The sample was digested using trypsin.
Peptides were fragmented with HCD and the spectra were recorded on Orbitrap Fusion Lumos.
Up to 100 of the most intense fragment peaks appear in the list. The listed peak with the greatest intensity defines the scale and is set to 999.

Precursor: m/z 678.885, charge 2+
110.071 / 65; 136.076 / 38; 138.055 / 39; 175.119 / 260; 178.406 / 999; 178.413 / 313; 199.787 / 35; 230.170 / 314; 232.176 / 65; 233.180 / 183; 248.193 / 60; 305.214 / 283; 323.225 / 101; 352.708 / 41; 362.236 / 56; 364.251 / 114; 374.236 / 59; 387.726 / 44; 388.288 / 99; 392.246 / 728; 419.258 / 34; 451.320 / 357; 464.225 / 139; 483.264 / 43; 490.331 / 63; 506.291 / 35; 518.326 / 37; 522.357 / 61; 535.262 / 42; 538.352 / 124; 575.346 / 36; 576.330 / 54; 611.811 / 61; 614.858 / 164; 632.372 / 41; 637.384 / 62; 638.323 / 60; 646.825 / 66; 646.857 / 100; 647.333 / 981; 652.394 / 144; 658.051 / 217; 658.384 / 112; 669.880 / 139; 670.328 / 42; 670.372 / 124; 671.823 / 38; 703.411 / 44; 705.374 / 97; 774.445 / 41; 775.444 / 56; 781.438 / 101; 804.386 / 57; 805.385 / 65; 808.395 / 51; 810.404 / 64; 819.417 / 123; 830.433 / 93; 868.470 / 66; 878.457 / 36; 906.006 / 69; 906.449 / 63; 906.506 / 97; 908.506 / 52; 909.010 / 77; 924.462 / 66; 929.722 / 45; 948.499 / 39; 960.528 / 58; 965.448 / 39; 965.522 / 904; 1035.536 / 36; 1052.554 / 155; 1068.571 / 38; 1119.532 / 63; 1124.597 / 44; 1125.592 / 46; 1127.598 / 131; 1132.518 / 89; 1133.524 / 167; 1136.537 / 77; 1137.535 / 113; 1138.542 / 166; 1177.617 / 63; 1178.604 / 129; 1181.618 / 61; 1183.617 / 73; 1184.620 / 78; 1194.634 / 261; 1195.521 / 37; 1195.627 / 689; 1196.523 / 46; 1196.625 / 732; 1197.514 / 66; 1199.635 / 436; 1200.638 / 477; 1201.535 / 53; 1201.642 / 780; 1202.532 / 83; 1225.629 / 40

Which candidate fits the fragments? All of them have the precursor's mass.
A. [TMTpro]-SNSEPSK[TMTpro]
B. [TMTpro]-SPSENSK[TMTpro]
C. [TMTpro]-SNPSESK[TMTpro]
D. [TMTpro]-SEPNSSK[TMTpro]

Pick B, [TMTpro]-SPSENSK[TMTpro].

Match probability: 0.99
Annotated peaks: y6 at 965.522, b1 at 392.246, y1 at 451.320, tag ion at 305.214, y3 at 652.394, precursor-18(2+) at 669.880, y2 at 538.352, precursor-17(2+) at 670.372, b5 at 819.417, a1 at 364.251, y4 at 781.438, b4 at 705.374, y5 at 868.470, b6 at 906.449, b3 at 576.330, y6(2+) at 483.264, y6-17 at 948.499, a6 at 878.457